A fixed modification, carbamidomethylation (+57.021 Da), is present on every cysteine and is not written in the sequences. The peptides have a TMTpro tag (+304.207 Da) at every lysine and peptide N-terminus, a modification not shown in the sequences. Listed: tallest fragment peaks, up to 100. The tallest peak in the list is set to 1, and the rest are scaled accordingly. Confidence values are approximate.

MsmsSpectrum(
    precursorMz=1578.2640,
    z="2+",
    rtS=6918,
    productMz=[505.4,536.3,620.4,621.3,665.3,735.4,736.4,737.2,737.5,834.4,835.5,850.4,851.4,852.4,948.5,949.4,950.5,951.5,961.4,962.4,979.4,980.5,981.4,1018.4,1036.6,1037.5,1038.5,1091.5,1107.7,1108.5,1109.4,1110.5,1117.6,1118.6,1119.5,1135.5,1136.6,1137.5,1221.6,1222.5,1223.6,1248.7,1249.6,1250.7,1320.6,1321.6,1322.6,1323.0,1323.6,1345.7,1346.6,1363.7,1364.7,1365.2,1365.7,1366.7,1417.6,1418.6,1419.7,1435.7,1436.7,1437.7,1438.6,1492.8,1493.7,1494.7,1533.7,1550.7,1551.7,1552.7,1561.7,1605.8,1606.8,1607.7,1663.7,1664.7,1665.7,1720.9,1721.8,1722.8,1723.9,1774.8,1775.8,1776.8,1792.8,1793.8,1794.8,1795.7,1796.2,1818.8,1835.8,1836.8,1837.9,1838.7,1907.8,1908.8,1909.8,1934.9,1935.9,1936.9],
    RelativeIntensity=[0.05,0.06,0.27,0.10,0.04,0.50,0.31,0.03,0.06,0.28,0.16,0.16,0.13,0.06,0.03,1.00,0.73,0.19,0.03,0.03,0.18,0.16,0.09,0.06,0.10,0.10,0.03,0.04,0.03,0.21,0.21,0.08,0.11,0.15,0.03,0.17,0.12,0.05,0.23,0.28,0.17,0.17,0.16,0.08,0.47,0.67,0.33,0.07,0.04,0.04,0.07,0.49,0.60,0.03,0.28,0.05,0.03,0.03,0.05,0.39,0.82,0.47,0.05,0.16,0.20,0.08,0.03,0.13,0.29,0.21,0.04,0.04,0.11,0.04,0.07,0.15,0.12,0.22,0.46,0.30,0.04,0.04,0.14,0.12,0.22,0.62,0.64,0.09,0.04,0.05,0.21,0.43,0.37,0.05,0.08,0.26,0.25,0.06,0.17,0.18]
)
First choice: LSDDVDSVLDEIDDVLEENAEDFVR
Conf.: 0.99
Alternatives: none
Modifications: only the fixed ones
Molecular formula: C128[13C]7H212N30[15N]2O54
Calculated monoisotopic mass: 3154.5002 Da
Intensity explained: 45%
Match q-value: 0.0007
Protein: Prokaryotic ubiquitin-like protein Pup (pup, A0A291Q4N8)
Organism: Streptomyces formicae
Ion assignments: b2 505.4; y4 536.3; b3 620.4; b3 iso1 621.3; y5 665.3; b4 735.4; y6 736.4; b5 834.4; b5 iso1 835.5; y7 850.4; b6 949.4; b6 iso1 950.5; y8-H2O 961.4; y8 979.4; b7-H2O 1018.4; b7 1036.6; y9-NH3 1091.5; a8 1107.7; y9 1108.5; b8-H2O 1117.6; b8-NH3 1118.6; b8-NH3 iso1 1119.5; b8 1135.5; b8 iso1 1136.6; y10 1221.6; b9 1248.7; b9 iso1 1249.6; y11 1320.6; b10-H2O 1345.7; b10 1363.7; y12-H2O 1417.6; y12-NH3 1418.6; y12 1435.7; b11 1492.8; y13-NH3 1533.7; y13 1550.7; b12 1605.8; y14 1663.7; b13 1720.9; y15-H2O 1774.8; y15-NH3 1775.8; y15-NH3 iso1 1776.8; y15 1792.8; b14-NH3 1818.8; b14 1835.8; y16 1907.8; b15 1934.9

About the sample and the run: The biological material was derived from Streptomyces formicae. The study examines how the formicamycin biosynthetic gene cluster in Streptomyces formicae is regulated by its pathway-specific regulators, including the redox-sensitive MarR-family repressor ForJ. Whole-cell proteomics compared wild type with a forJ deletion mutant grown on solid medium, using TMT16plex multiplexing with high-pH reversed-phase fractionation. Sample details: material: whole-cell biomass; medium: SFM agar; time: 5 days growth. Cleaved with trypsin. Spectra from Orbitrap Eclipse, fragmentation method CID. Expect fragment mass errors of up to 0.5 m/z.